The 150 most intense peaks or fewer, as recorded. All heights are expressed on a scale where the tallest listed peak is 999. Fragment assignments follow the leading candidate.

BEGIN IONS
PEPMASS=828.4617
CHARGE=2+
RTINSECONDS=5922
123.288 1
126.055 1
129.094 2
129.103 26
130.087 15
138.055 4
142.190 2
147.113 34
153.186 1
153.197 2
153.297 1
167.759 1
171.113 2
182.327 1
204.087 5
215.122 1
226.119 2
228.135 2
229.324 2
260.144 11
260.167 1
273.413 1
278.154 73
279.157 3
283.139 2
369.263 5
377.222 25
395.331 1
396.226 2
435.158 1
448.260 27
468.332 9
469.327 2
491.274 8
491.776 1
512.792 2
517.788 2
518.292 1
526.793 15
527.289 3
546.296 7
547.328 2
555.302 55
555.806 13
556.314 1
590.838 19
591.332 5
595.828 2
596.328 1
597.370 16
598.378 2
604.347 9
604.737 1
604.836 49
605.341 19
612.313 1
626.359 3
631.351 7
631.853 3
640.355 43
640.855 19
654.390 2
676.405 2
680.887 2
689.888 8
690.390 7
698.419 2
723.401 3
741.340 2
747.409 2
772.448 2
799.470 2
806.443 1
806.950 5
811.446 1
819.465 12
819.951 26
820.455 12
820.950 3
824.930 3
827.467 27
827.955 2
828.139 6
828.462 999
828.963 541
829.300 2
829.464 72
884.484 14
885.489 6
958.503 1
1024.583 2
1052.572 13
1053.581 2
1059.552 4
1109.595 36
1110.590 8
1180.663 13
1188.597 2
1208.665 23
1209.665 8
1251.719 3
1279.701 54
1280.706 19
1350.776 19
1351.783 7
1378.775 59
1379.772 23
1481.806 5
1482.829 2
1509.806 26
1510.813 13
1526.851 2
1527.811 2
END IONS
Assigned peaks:
129.103: y1-H2O
130.087: y1-NH3
147.113: y1
171.113: internal-VA
226.119: internal-GPA
228.135: internal-AGV
260.144: y2-H2O
278.154: y2
279.157: y2 iso1
283.139: internal-GPAG
369.263: b3
377.222: y3
396.226: internal-PAGVA
448.260: y4
468.332: b4
491.274: b9++
491.776: b9++ iso1
517.788: b10-H2O++
518.292: b10-H2O++ iso1
526.793: b10++
546.296: b11-H2O++
547.328: y5
555.302: b11++
555.806: b11++ iso1
595.828: b12-H2O++
596.328: b12-H2O++ iso1
597.370: b5
598.378: b5 iso1
604.347: y6
604.836: b12++
605.341: b12++ iso1
631.351: b13-H2O++
631.853: b13-H2O++ iso1
640.355: b13++
640.855: b13++ iso1
680.887: b14-H2O++
689.888: b14++
690.390: b14++ iso1
698.419: b6
772.448: y8
819.465: precursor-H2O++
819.951: precursor-NH3++
820.455: precursor-NH3++ iso1
820.950: precursor-NH3++ iso2
828.462: precursor++
828.963: precursor++ iso1
829.464: precursor++ iso2
884.484: b8
885.489: b8 iso1
958.503: y10
1024.583: a10
1052.572: b10
1053.581: b10 iso1
1059.552: y11
1109.595: b11
1110.590: b11 iso1
1180.663: a12
1188.597: y12
1208.665: b12
1209.665: b12 iso1
1279.701: b13
1280.706: b13 iso1
1350.776: a14
1351.783: a14 iso1
1378.775: b14
1379.772: b14 iso1
1481.806: y15-H2O
1509.806: b15
1510.813: b15 iso1
Candidate peptides:
* RVLVETEGPAGVAVMK - 0.99
Modified residues: none
Calculated monoisotopic mass: 1654.9076 Da
Error: +0.7 ppm
Cleavages seen: 12 of 15
From protein: Enoyl-CoA delta isomerase 1, mitochondrial (Eci1, P42125)
Residues: 33-48
Precursor neutral mass: 1654.909 Da

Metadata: Species of origin: Mus musculus. The sample: material: primary hepatocytes; genotype: liver-specific Cluh knockout. The proteins were cleaved with trypsin. Fragmentation by HCD; spectra measured on Q Exactive.